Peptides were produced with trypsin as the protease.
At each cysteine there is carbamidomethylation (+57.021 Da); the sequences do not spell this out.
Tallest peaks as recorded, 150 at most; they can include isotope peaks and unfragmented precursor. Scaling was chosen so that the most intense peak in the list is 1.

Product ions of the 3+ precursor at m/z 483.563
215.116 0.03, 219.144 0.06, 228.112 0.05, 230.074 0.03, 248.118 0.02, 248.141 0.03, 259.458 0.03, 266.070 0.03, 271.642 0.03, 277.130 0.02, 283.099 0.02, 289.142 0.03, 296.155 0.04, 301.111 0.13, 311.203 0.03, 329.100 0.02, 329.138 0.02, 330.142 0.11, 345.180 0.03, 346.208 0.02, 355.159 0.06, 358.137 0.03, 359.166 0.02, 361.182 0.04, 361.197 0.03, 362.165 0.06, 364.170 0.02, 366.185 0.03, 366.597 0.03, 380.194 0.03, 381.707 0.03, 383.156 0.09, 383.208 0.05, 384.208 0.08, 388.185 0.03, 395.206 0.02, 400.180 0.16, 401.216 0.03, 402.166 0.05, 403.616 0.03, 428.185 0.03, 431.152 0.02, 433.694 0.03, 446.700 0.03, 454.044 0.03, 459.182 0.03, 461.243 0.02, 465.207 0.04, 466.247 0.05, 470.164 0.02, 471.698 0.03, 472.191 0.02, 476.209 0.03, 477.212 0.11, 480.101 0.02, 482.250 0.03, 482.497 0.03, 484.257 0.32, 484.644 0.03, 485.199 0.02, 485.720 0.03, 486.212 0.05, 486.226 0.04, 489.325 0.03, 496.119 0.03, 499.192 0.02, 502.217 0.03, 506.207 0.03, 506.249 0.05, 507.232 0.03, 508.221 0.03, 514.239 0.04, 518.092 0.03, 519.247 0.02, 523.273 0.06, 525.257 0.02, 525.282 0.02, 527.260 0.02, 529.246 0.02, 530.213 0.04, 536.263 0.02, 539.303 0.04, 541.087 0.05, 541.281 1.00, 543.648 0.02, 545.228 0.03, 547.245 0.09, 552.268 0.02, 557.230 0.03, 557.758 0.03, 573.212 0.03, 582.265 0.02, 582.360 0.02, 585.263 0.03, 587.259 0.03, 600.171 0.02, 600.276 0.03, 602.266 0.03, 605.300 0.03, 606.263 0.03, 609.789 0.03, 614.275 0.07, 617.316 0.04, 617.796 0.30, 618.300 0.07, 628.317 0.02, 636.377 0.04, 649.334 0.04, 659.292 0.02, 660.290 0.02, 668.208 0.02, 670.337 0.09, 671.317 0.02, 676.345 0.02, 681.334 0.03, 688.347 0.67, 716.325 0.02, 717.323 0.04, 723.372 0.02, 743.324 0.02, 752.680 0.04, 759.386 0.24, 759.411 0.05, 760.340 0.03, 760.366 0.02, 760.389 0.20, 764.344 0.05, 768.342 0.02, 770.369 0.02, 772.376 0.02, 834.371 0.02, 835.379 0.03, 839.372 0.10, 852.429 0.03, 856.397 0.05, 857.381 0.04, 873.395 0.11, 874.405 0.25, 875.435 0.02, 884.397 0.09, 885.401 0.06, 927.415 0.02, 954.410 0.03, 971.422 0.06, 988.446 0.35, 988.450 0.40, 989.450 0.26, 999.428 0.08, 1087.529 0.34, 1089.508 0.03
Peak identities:
mz,ion
230.074,int ND
301.111,int NDA
346.208,int VFV
361.182,int FVN
362.165,b3
366.185,y3-NH3
380.194,y7++
383.208,y3
400.180,int VNDA
461.243,b4
466.247,y4-H2O
476.209,int FVND
485.720,y9-H2O++
486.226,y9-NH3++
523.273,y5-H2O
541.281,y5
617.796,y11++
618.300,y11++ isotope
670.337,y6-H2O
671.317,y6-NH3
688.347,y6
743.324,b7-H2O
759.386,y7
856.397,y8-H2O
857.381,y8-NH3
874.405,y8
971.422,y9-NH3
988.450,y9
989.450,y9 isotope
1087.529,y10
Best hit: DVFVNDAFGTAHR
Estimated confidence: almost certain
Molecular formula: C64H93N19O20; Intensity explained: 48%; Bonds covered: 8 of 12; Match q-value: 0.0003; Neutral mass: 1447.667 Da; Order not shown by the fragments: D1-V2, G9-T10, A11-R13